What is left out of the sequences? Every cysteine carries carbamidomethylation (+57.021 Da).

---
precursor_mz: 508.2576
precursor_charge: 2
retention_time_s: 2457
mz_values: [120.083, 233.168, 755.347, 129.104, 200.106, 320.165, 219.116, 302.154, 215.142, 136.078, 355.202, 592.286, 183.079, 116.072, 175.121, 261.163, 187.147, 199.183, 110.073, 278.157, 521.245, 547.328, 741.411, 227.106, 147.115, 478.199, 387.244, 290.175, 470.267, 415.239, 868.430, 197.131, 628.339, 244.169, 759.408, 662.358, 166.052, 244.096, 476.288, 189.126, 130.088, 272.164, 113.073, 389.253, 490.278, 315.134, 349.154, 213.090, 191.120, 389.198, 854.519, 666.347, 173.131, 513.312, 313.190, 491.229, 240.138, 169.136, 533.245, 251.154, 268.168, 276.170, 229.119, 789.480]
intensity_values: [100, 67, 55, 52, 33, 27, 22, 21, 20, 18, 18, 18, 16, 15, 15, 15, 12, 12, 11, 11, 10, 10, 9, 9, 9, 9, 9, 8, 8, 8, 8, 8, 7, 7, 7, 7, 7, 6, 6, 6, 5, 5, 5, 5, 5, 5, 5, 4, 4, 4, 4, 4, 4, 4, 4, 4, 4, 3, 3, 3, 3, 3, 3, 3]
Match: FLYANEMK
Confidence: 99%
PTMs: none; Chemical formula: C47H70N10O13S; Calculated mass: 1014.4845 Da; Mass error: +15.9 ppm; Share of listed intensity explained: 47%; Backbone bonds with an ion: 6 of 7; Measured neutral mass: 1014.501 Da; Order not shown by the fragments: N5-E6
Ions assigned:
| m/z | ion |
|---|---|
| 147.115 | y1 |
| 278.157 | y2 |
| 521.245 | y4 |
| 592.286 | y5 |
| 755.347 | y6 |
| 868.430 | y7 |
| 261.163 | b2 |
| 129.104 | y1-18 |
| 130.088 | y1-17 |
| 233.168 | a2 |
| 315.134 | internal ANE |
| 349.154 | internal YAN |
| 478.199 | internal YANE |
| 120.083 | imm(F) |
| 136.078 | imm(Y) |

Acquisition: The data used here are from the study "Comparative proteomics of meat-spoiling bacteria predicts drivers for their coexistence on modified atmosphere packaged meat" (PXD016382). Sample details: material: bacterial cells; medium: meat simulation medium; time: exponential growth phase. Protein digestion was performed with trypsin. Instrument: Q Exactive HF-X (fragmentation by HCD).